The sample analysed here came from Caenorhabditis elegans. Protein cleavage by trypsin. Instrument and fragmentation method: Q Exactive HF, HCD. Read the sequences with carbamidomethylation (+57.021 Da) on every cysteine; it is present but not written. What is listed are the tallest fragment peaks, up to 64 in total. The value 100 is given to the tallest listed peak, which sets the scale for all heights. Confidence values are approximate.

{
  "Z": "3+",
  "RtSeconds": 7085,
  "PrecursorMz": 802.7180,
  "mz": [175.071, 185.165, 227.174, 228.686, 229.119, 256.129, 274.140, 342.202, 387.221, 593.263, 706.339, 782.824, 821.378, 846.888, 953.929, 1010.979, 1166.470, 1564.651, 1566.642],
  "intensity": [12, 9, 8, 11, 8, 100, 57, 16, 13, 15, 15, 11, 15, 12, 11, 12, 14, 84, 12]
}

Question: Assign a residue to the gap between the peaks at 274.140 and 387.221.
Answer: The match is leucine or isoleucine (L/I): gap 113.081, residue mass 113.084.

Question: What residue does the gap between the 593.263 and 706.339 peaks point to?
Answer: The separation is 113.076, consistent with leucine or isoleucine (L/I) at residue mass 113.084.

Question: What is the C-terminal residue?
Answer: It is lysine (K).

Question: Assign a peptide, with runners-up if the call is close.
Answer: SSVILDVKPWDDETDLGEMEK, very high, 99%

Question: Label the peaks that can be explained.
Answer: 593.263 y5, 706.339 y6, 821.378 y7, 1166.470 y10, 1564.651 y13, 782.824 y13^2, 846.888 y14^2, 953.929 y16^2, 175.071 b2, 274.140 b3, 387.221 b4, 256.129 b3-H2O, 227.174 int(IL), 229.119 int(LD), 342.202 int(ILD)

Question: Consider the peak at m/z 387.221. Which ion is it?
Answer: m/z 387.221 = b4; the first 4 residues (SSVI), charge 1+.

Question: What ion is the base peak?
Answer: The ion b3-H2O gives the peak at m/z 256.129; it corresponds to the first 3 residues (SSV), charge 1+ after loss of water.

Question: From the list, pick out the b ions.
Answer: b2, b3 and b4.